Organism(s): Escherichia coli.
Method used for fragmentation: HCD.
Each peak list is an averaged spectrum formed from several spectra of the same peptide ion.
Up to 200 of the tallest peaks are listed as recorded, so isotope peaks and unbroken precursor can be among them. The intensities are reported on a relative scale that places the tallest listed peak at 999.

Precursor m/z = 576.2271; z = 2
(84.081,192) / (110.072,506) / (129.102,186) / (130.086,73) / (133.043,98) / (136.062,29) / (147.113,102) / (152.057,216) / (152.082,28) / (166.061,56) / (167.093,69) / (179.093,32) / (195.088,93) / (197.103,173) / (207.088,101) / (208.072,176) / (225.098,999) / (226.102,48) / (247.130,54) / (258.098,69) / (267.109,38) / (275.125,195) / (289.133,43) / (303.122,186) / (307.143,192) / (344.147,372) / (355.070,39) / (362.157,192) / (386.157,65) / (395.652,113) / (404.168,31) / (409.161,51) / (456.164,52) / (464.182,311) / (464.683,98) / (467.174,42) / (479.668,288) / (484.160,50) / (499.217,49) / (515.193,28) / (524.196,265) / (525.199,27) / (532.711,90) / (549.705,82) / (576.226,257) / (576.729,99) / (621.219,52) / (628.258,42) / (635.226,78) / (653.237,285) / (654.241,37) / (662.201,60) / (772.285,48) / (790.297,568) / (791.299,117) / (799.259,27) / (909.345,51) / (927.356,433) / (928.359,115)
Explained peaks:
- y1 +K, 147.11
- y2 +C[Carbamidomethyl], 307.14
- y3 +C[Carbamidomethyl], 467.17
- y4 +G, 524.20
- y5 +E, 653.24
- y6 +H, 790.30
- y6^2, 395.65
- y7 +H, 927.36
- y7^2, 464.18
- y8^2 +H, 532.71
- b2 +SH, 225.10
- b3 +H, 362.16
- b4 +H, 499.22
- b5 +E, 628.26
- y1-H2O, 129.10
- y1-NH3, 130.09
- y2-H2O, 289.13
- y5-H2O, 635.23
- y6-H2O, 772.29
- y7-H2O, 909.35
- b2-H2O, 207.09
- b3-H2O, 344.15
- a2, 197.10
- parent^2, 576.23
- int HH-CO, 247.13
- int HE, 267.11
- int HH, 275.13
- int HHE-H2O, 386.16
- int HHE, 404.17
- int HEGC[Carbamidomethyl], 484.16
- immonium K-NH3, 84.08
- immonium H, 110.07
- immonium C(cam), 133.04
- b2 M+1, 226.10
- y7^2 M+1, 464.68
- y4 M+1, 525.20
- parent^2 M+1, 576.73
- y5 M+1, 654.24
- y6 M+1, 791.30
- y7 M+1, 928.36
Peptide call: SHHHEGC[Carbamidomethyl]C[Carbamidomethyl]K
Confidence: 99%
PTMs: carbamidomethylation on C7 and carbamidomethylation on C8; Monoisotopic mass: 1150.4396 Da; Share of listed intensity explained: 81%; Cleavages seen: 8 of 8; Source protein: Transcriptional regulator YqjI (yqjI, P64588); Residues: 2-10